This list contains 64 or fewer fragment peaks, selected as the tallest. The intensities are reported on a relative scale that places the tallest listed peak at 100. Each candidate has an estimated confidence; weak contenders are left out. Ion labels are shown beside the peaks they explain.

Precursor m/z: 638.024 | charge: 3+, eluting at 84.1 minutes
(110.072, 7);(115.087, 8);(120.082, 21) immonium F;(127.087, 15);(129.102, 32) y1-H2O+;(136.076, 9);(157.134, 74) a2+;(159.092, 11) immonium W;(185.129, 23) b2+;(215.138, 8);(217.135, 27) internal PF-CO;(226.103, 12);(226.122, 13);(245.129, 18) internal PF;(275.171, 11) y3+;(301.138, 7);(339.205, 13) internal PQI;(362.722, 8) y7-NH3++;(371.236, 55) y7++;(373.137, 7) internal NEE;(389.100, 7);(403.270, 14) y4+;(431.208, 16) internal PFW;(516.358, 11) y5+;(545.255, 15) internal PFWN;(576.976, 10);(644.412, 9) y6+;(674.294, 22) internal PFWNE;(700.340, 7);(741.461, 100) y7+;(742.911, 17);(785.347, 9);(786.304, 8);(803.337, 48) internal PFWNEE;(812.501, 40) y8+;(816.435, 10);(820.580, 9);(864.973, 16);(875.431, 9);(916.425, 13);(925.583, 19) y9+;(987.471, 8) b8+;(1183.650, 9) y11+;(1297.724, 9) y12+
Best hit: ALPFWNEEIAPQIKAGK
Match confidence: 90%
Chemical formula: C90H138N22O24 | Calculated monoisotopic mass: 1911.0254 Da | Matched intensity: 76% | Bonds covered: 10 of 16 | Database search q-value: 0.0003 | Species: Pogona vitticeps | Precursor neutral mass: 1911.050 Da

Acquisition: Species listed for the study: Anolis carolinensis and Pogona vitticeps. Sample details: material: back skin. The peptides result from digestion with trypsin. Peptides were fragmented with HCD and the spectra were recorded on Orbitrap Exploris 480.